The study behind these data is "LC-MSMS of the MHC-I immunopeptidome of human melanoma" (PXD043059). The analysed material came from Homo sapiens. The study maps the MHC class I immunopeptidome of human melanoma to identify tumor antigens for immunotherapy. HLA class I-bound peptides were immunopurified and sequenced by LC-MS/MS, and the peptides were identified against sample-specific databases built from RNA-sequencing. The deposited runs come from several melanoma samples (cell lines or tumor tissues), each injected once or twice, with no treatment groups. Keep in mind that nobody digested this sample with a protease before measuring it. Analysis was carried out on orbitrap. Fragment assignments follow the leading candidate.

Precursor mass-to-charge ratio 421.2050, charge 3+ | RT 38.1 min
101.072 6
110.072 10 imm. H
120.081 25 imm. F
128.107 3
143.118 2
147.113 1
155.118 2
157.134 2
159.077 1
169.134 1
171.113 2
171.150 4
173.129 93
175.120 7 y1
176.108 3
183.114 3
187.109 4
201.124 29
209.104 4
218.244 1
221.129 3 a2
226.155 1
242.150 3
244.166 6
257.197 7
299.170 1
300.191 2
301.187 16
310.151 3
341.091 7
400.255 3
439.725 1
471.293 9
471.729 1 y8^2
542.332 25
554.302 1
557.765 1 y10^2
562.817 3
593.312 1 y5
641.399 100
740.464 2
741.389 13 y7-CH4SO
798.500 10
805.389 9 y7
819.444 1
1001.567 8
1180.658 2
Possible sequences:
1. FTAHPDTM[+15.9949]LGR (confidence 0.90)
Mods: oxidation on M8
Monoisotopic mass: 1260.5921 Da
Error: +0.8 ppm
Explained intensity: 16%
Backbone bonds with an ion: 5 of 10
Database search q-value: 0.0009
Source protein: BTB/POZ domain-containing protein KCTD20 (KCTD20, Q7Z5Y7)
Organism: Homo sapiens
Order not shown by the fragments: T2-A3, P5-D6, T7-G10
Probable co-eluting peptide: TVVAAVGPK, charge 2, m/z 421.26; its peaks: y1 147.113, b2 201.124, y2 244.166, b3 300.191, y3 301.187, y4 400.255, y5 471.293, y6 542.332, y7 641.399, y8 740.464